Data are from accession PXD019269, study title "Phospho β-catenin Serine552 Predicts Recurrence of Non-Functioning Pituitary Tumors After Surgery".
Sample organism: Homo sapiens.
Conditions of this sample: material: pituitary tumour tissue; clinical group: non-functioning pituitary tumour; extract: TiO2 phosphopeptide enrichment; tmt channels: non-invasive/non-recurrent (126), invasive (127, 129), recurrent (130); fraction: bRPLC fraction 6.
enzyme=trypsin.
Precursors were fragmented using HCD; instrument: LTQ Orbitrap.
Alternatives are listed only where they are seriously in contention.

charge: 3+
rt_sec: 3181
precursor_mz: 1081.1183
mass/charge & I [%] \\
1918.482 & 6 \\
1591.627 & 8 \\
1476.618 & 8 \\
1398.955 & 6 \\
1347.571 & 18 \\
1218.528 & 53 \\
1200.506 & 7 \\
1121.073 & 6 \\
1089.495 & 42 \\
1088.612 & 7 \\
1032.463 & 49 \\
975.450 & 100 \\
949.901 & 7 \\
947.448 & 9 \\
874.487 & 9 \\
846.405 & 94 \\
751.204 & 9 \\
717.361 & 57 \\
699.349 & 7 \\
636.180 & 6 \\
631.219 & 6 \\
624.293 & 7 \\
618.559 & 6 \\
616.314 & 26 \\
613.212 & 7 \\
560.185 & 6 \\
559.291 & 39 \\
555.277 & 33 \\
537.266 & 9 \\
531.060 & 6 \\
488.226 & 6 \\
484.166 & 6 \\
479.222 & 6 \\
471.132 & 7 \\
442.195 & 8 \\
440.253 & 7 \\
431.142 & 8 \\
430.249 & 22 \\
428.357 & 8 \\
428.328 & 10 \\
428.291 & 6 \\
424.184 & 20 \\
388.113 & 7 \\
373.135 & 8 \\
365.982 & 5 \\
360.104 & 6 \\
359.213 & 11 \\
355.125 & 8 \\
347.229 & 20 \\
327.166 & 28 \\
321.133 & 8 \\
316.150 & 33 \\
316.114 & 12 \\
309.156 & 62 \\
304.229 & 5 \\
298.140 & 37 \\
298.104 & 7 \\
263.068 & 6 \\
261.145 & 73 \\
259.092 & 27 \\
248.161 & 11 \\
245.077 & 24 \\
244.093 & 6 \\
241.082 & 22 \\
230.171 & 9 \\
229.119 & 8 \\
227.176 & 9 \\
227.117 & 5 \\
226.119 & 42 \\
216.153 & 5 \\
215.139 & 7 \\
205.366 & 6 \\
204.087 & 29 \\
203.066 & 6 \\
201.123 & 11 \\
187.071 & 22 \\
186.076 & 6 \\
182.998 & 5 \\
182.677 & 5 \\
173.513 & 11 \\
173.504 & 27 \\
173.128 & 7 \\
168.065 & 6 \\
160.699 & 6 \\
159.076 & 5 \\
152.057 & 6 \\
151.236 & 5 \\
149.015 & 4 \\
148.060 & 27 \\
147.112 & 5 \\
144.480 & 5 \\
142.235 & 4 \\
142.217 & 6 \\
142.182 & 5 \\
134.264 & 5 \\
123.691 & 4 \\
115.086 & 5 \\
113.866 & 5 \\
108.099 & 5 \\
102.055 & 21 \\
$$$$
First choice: (+229.16)-EAEGTEEGGEEEDDEEM(+15.99)DPQTIDSLIE
Certainty: moderate, 80%
Other contenders: (+229.16)-EAEGTEEGGEEEDDEEMDP(+15.99)QTIDSLIE (very weak, 20%)
The fragments leave the site open.
Source protein: Neurosecretory protein VGF (VGF, O15240) | Taxon: Homo sapiens
Assignments for the leading candidate:
immonium E 102.055
y(1) 148.060
int. GT 159.076
int. SL-CO 173.128
int. EG 187.071
int. SL 201.123
int. DS 203.066
int. TI 215.139
int. PQ 226.119
int. LI 227.176
int. ID 229.119
whole tag 230.171
int. EE-H2O 241.082
int. EGG 244.093
int. ED 245.077
int. EE 259.092
y(2) 261.145
int. M(+15.99)D 263.068
int. EEG-H2O 298.104
int. IDS-H2O 298.140
int. PQT-H2O 309.156
int. EEG 316.114
int. IDS 316.150
int. PQT 327.166
b(1) 359.213
int. EDD 360.104
int. EEGG 373.135
b(2) 430.249
int. PQTI 440.253
int. DPQT 442.195
int. PQTID 555.277
b(3) 559.291
b(4) 616.314
b(5)-H2O 699.349
b(5) 717.361
b(6) 846.405
a(7) 947.448
b(7) 975.450
b(8) 1032.463
b(9) 1089.495
b(10) 1218.528
b(11) 1347.571
b(12) 1476.618
b(13) 1591.627